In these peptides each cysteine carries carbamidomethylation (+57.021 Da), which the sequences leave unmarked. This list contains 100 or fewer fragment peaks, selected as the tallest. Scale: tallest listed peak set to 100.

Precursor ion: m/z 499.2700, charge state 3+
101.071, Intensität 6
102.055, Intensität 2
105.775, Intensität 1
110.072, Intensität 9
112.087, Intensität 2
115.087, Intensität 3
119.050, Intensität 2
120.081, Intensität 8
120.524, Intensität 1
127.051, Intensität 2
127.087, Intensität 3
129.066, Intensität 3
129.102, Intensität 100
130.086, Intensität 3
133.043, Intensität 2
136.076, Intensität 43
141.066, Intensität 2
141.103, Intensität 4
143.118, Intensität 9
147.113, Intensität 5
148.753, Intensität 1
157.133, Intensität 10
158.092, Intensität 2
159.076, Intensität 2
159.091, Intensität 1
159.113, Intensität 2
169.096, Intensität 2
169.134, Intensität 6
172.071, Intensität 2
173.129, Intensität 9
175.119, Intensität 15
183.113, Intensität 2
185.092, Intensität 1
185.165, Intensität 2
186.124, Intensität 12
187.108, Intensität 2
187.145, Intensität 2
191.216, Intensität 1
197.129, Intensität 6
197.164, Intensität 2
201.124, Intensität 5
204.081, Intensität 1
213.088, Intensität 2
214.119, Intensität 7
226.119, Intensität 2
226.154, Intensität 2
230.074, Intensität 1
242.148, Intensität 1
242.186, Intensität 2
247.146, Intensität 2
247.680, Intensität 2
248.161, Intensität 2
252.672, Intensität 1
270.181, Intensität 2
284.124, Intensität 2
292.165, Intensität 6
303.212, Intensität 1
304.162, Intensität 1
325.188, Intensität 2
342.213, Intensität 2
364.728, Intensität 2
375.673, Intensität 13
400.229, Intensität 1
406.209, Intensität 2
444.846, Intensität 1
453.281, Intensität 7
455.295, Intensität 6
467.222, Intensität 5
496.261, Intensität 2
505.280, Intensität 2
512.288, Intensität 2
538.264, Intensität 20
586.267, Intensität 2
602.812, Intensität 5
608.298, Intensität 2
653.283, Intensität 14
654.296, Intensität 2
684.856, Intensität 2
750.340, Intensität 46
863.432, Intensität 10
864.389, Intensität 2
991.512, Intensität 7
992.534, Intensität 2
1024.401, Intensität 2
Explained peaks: y1 +R 175.119, y2 +E 304.162, y3 +Y 467.222, y4 +A 538.264, y5 +D 653.283, y6 +P 750.340, y6^2 375.673, y7 +L 863.432, y8 +K 991.512, y8^2 496.261, y10^2 +NV 602.812, b2 +YK 292.165, b3 +N 406.209, b4 +V 505.280, y1-NH3 158.092, b6-H2O^2 364.728, internal-PDA 284.124, internal-KNV 342.213, internal-NVKL 455.295, Imm-E 102.055, Imm-R-NH3 112.087, Imm-Y 136.076
Best candidate: YKNVKLPDAYER (very high)
Molecular formula: C68H106N18O20 | Calculated mass: 1494.7831 Da | Error: +3.4 ppm | Intensity explained: 42% | Bond coverage: 10 of 11 | Source protein: Glucose-6-phosphate 1-dehydrogenase (G6PD, P11413) | Protein positions: 428-439

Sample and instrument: The sample comes from Homo sapiens. Experimental condition: material: peripheral blood mononuclear cells; treatment: inflammatory stimulation plus dexamethasone; extract: cytoplasmic proteins. Cleavage enzyme: trypsin. Fragmentation was carried out by HCD.